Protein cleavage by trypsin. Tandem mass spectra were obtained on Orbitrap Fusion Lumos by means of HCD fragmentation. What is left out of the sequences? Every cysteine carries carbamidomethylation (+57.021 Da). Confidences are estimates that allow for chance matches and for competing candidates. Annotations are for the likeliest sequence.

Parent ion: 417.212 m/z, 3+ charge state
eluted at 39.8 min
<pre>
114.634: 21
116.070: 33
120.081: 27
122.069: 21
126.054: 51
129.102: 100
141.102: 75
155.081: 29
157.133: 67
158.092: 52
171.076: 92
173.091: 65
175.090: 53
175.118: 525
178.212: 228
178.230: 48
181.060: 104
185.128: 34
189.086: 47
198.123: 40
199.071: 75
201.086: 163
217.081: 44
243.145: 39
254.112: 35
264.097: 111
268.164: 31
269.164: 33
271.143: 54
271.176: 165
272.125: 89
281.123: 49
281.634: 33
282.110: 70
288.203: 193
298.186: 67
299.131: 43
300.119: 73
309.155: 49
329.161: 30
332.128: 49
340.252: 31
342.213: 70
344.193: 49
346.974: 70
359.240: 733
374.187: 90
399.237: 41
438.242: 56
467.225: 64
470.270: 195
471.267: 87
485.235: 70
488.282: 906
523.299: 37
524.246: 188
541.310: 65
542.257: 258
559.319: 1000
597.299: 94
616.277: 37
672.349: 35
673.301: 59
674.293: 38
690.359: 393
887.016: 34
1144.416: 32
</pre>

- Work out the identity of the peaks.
  559.319 y(5)+, 488.282 y(4)+, 359.240 y(3)+, 175.118 y(1)+, 690.359 y(6)+, 542.257 b(4)-H2O+, 470.270 y(4)-H2O+, 288.203 y(2)+, 271.176 y(2)-NH3+, 201.086 int AE, 374.187 int K[+114.0429]M, 272.125 b(4)-NH3++, 199.071 b(2)-H2O+, 300.119 b(3)-H2O+, 342.213 y(3)-NH3+, 157.133 int AI-CO, 173.091 int AE-CO, 541.310 y(5)-H2O+, 673.301 b(5)-H2O+, 158.092 y(1)-NH3+, 344.193 int TK[+114.0429], 332.128 int MAE, 189.086 a(2)+, 217.081 b(2)+, 672.349 y(6)-H2O+, 185.128 int AI

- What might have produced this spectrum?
  ESTK[+114.0429]MAEAIR
P(correct): 0.99

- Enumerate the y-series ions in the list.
  y1, y2, y3, y4, y5 and y6.

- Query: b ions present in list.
  b2.

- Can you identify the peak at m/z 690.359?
  At m/z 690.359 the ion is y(6)+, which denotes the last 6 residues (MAEAIR), charge 1+.

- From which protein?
  Chromodomain Y-like protein (CDYL, Q9Y232), residues 419 to 428.